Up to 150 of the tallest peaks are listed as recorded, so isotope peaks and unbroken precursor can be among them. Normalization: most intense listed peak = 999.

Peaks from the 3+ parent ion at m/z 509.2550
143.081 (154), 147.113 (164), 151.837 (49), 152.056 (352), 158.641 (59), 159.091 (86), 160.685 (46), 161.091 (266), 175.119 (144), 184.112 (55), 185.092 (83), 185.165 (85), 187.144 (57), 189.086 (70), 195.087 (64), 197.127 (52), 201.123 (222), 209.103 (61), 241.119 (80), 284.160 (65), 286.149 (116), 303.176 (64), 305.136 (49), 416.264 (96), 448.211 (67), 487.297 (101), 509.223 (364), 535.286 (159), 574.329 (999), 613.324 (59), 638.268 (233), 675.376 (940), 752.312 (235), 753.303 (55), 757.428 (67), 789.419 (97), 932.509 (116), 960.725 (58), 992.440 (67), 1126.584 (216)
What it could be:
1. HANWENVTSALQR - 0.99
PTMs: none; Error: -0.1 ppm; Backbone bonds with an ion: 9 of 12; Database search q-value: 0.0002; Protein match: MICOS complex subunit MIC60-1 (immt-1, Q22505); Protein positions: 208-220; Taxon: Caenorhabditis elegans; Observed mass: 1524.743 Da; Order not shown by the fragments: H1-A2, N3-E5
Peaks accounted for: y1 = 175.119; y2 = 303.176; y3 = 416.264; y4 = 487.297; y5 = 574.329; y6 = 675.376; b2 = 209.103; b5 = 638.268; b6 = 752.312; y2-NH3 = 286.149; b3-H2O = 305.136; internal-TS-CO = 161.091; internal-TS = 189.086; internal-VT = 201.123; imm(W) = 159.091

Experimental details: Organism of origin: Caenorhabditis elegans. Sample conditions: material: whole worm lysate, RNA bait pulldown; time: gravid adult; medium: NGM plates with E. coli HB101. Protease: trypsin. Which instrument? Q Exactive. Fragment peaks have been charge-reduced to 1+ wherever their charge could be determined.